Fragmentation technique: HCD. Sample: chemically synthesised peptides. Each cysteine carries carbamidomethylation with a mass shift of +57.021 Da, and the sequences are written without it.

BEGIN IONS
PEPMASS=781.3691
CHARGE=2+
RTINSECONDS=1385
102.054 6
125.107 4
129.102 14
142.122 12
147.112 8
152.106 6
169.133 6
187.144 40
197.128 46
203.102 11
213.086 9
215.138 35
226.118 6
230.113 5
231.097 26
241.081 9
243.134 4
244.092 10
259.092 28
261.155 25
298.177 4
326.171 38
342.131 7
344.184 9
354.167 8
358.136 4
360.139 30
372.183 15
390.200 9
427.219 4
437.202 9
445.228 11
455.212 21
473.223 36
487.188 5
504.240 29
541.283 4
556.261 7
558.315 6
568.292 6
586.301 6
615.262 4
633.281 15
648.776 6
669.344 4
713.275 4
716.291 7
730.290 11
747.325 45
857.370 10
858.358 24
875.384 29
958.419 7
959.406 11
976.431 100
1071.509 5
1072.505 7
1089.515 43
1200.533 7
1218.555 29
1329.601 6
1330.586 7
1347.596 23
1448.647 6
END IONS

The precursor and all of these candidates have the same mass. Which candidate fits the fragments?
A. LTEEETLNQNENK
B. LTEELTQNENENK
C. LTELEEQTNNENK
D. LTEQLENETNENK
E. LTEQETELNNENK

LTEELTQNENENK, option B.

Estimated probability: 0.99
Labelled peaks: y1 (147.11) | y2 (261.16) | y3 (390.20) | y4 (504.24) | y5 (633.28) | y6 (747.33) | y7 (875.38) | y8 (976.43) | y9 (1089.52) | y10 (1218.56) | y11 (1347.60) | y12 (1448.65) | b2 (215.14) | b3 (344.18) | b4 (473.22) | b5 (586.30) | y1-H2O (129.10) | y3-H2O (372.18) | y7-H2O (857.37) | y7-NH3 (858.36) | y8-H2O (958.42) | y8-NH3 (959.41) | y9-H2O (1071.51) | b2-H2O (197.13) | b3-H2O (326.17) | b4-H2O (455.21) | b5-H2O (568.29) | b6-H2O (669.34) | a2 (187.14) | a4 (445.23) | a5 (558.32) | internal TE-CO (203.10) | internal TE-H2O (213.09) | internal TQ (230.11) | internal TE (231.10) | internal EE-H2O (241.08) | internal EL (243.13) | internal NE (244.09) | internal EE (259.09) | internal TEE-H2O (342.13) | internal NEN (358.14) | internal TEE (360.14) | immonium E (102.05)